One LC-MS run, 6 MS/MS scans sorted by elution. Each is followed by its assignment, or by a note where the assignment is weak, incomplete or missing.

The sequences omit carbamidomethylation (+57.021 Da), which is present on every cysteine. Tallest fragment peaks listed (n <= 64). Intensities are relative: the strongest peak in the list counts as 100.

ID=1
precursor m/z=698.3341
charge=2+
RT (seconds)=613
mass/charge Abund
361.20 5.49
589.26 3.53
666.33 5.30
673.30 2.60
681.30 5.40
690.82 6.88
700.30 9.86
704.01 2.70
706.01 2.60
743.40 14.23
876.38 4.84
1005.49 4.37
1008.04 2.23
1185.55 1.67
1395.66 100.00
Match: VYENM[+15.9949]PERVDK
Estimated probability: 0.60
Alternatives: none close
Precursor neutral mass: 1394.654 Da
Peak identities:
- 361.20: y3
- 589.26: b5-CH4SO
- 743.40: y6
- 1185.55: b10-CH4SO
- 1395.66: prec

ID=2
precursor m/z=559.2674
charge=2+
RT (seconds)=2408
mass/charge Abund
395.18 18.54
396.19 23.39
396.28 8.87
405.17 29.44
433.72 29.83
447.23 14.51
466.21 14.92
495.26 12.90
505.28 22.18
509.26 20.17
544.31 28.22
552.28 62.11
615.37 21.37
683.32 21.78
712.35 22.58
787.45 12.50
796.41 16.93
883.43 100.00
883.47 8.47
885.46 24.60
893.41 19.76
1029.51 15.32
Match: AYSIMGAYNK
Estimated probability: 0.99
Alternatives: none close
Modifications: none | Mass error: -6.4 ppm | Explained intensity: 39% | Bond coverage: 5 of 9 | Precursor neutral mass: 1116.520 Da
Peak identities:
- 495.26: y4
- 552.28: y5
- 683.32: y6
- 796.41: y7
- 883.43: y8

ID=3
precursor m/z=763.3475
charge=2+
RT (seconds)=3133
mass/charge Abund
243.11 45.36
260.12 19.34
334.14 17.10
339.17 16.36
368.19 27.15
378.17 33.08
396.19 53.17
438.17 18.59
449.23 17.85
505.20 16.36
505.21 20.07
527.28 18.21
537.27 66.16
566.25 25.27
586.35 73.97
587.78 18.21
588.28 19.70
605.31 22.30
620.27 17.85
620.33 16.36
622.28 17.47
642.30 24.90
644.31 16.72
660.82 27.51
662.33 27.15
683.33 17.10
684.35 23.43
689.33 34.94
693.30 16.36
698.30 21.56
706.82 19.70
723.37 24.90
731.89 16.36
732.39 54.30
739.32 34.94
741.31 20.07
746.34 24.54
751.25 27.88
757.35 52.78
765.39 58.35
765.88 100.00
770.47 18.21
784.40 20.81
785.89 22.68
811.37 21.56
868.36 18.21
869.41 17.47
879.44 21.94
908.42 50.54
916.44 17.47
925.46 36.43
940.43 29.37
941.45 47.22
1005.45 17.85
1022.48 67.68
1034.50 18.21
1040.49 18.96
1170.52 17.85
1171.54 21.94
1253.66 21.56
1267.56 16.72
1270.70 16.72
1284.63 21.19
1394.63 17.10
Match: NQLDFNQEFADGK
Estimated probability: 0.90
Alternatives: none close
Modifications: none | Mass error: -2.6 ppm | Explained intensity: 13% | Bond coverage: 4 of 12 | Precursor neutral mass: 1524.680 Da
Peak identities:
- 243.11: b2
- 339.17: b3-NH3
- 537.27: y5
- 642.30: y11^2
- 908.42: y8
- 1170.52: y10
- 1394.63: y12-NH3

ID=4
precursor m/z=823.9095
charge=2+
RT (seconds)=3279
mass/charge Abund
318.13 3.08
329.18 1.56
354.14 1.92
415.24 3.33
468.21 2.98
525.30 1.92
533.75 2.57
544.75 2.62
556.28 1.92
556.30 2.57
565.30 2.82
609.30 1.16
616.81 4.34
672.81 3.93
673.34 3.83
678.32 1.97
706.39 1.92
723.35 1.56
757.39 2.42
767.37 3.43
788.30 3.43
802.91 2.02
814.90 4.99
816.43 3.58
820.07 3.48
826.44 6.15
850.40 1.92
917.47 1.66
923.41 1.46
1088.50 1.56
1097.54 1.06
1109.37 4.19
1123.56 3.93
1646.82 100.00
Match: IGMLHGNSMFANAGVK
Estimated probability: 0.90
Alternatives: none close
Modifications: none | Mass error: -1.5 ppm | Explained intensity: 70% | Bond coverage: 7 of 15 | Precursor neutral mass: 1645.804 Da
Peak identities:
- 415.24: b4
- 544.75: b10^2
- 616.81: y12^2
- 672.81: b13^2
- 673.34: y13^2
- 706.39: y7
- 723.35: b7
- 767.37: y15^2
- 814.90: prec-H2O^2
- 923.41: b9-H2O
- 1088.50: b10
- 1646.82: prec

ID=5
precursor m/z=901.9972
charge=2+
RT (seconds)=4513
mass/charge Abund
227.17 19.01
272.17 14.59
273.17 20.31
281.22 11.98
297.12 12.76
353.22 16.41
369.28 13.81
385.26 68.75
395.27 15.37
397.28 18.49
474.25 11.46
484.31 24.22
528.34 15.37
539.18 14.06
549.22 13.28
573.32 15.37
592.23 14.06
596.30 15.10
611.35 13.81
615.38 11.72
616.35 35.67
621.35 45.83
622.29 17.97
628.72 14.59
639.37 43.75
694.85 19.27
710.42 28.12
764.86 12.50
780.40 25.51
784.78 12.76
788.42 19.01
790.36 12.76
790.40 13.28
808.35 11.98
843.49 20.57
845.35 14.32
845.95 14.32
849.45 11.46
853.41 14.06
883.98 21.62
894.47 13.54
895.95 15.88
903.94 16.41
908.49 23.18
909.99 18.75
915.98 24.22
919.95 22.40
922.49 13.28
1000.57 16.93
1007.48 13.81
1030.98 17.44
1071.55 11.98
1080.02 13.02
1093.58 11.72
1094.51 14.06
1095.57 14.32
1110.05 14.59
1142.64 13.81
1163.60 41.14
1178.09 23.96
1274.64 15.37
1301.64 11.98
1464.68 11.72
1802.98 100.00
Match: LLVANQASYDIMVIPR
Estimated probability: 0.90
Alternatives: none close
Modifications: none | Mass error: +2.1 ppm | Explained intensity: 33% | Bond coverage: 7 of 15 | Precursor neutral mass: 1801.980 Da
Peak identities:
- 227.17: b2
- 272.17: y2
- 369.28: a4
- 385.26: y3
- 397.28: b4
- 639.37: b6
- 694.85: y12-H2O^2
- 710.42: b7
- 780.40: y14-NH3^2
- 843.49: y7
- 1093.58: y9
- 1274.64: y11-H2O
- 1301.64: b12-H2O
- 1802.98: prec

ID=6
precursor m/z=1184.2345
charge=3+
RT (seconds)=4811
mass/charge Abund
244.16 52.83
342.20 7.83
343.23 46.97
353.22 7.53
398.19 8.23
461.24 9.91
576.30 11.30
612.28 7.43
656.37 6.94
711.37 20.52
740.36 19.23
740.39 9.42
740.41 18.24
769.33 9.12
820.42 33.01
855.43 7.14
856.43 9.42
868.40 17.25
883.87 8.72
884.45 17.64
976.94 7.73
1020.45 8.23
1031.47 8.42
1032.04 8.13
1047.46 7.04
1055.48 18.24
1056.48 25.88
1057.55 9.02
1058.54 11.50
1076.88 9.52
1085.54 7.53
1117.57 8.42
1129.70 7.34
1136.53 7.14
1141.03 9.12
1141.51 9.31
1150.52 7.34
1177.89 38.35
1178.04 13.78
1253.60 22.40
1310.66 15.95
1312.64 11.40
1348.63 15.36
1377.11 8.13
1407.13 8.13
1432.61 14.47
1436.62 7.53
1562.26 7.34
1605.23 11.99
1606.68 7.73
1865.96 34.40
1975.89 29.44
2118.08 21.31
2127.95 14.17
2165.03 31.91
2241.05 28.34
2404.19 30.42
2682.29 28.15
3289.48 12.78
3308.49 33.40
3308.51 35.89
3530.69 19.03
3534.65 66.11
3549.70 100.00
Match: DLLSFYEYDGDNGPVVQGSALGGLNNDPNWVPK
Estimated probability: 0.90
Alternatives: none close
Modifications: none | Mass error: +3.6 ppm | Explained intensity: 27% | Bond coverage: 12 of 32 | Precursor neutral mass: 3549.682 Da
Peak identities:
- 244.16: y2
- 342.20: b3
- 343.23: y3
- 353.22: internal-GPVV
- 398.19: internal-PNW
- 576.30: b5
- 740.41: y6
- 855.43: y7
- 868.40: b7
- 1031.47: b8
- 1310.66: y12
- 1432.61: b12
- 1605.23: y30^2
- 1865.96: y18
- 2127.95: b20
- 2241.05: b21
- 3289.48: b31-H2O

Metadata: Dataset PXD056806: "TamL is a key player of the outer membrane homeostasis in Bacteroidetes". Sample from Flavobacterium johnsoniae. Sample conditions: medium: CYE medium. The enzyme used for digestion was trypsin. Data acquired on timsTOF Pro.